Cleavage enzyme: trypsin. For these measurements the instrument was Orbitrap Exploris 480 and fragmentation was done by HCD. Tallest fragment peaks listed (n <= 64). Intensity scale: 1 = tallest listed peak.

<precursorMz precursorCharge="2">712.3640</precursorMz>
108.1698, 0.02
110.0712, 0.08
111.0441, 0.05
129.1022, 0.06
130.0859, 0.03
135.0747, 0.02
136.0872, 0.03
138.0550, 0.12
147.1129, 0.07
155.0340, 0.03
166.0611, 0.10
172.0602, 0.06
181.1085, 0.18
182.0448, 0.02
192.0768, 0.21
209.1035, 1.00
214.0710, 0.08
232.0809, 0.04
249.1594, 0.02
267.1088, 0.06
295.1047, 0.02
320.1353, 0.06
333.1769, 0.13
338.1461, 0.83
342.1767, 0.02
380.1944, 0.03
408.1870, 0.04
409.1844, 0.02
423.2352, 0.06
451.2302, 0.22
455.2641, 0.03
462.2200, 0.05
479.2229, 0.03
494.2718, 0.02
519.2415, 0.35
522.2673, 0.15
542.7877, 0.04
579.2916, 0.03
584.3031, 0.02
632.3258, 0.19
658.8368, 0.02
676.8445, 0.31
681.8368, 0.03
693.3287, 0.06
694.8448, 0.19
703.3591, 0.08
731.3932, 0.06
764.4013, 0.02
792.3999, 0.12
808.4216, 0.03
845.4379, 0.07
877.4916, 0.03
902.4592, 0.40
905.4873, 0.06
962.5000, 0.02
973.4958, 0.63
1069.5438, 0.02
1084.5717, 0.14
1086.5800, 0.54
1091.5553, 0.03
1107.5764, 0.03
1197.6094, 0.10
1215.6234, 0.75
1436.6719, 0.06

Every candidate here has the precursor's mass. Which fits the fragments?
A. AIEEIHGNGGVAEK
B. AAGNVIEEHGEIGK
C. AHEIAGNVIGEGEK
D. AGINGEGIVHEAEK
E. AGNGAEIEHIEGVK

Option C, AHEIAGNVIGEGEK. The matched b and y ions number 2 for A, 2 for B, 22 for C, 2 for D and 2 for E.

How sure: secure, 99%
Ion assignments:
b2	209.1035
b3	338.1461
y12	1215.6234
y10	973.4958
y11	1086.5800
y9	902.4592
y5	519.2415
y13++	676.8445
b4	451.2302
y6	632.3258
a2	181.1085
b5	522.2673
y3	333.1769
b8	792.3999
y12-H2O	1197.6094
imm. H	110.0712
prec-H2O++	703.3591
y1	147.1129
y8	845.4379
internal-HE	267.1088
b3-H2O	320.1353
b9	905.4873
y7	731.3932
a4	423.2352
y1-H2O	129.1022
b7	693.3287
y4	462.2200
b11	1091.5553
internal-HEI	380.1944
a9	877.4916
y1-NH3	130.0859
b6	579.2916
a5	494.2718
internal-AGNV	342.1767
y11-NH3	1069.5438
a8	764.4013
b10	962.5000